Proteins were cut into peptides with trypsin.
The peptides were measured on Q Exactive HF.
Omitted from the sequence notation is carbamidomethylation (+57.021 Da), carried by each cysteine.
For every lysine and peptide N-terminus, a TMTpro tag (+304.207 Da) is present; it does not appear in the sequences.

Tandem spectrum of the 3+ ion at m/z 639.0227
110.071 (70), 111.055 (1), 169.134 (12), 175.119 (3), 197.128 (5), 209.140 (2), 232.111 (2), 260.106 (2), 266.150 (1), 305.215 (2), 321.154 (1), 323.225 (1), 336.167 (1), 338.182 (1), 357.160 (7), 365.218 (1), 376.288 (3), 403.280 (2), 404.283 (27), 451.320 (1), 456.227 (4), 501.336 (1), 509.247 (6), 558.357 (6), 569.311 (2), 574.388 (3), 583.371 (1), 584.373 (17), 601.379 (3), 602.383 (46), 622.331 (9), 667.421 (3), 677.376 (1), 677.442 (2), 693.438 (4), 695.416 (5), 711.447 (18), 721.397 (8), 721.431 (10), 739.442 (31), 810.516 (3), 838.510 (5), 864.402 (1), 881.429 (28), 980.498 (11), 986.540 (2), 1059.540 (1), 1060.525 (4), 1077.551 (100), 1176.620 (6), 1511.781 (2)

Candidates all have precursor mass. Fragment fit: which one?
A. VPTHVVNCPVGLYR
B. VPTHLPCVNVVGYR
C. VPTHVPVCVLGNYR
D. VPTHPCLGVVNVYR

Option C. b and y ion matches: 10 for A, 8 for B, 15 for C and 8 for D.

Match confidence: 99%
Assignments: immonium H (110.071); int(VP-CO) (169.134); y1 (175.119); int(VP) (197.128); int(VC-CO) (232.111); int(VC) (260.106); intact tag (305.215); y2-NH3 (321.154); int(PTH) (336.167); y2 (338.182); int(PVC) (357.160); a1 (376.288); b1 (404.283); int(VPVC) (456.227); b2 (501.336); y4 (509.247); int(PVCVL) (569.311); a3 (574.388); b3-H2O (584.373); b3 (602.383); y5 (622.331); a4 (711.447); y6 (721.397); b4-H2O (721.431); b4 (739.442); a5 (810.516); b5 (838.510); y7-NH3 (864.402); y7 (881.429); y8 (980.498); y9-NH3 (1060.525); y9 (1077.551); y10 (1176.620); y13 (1511.781)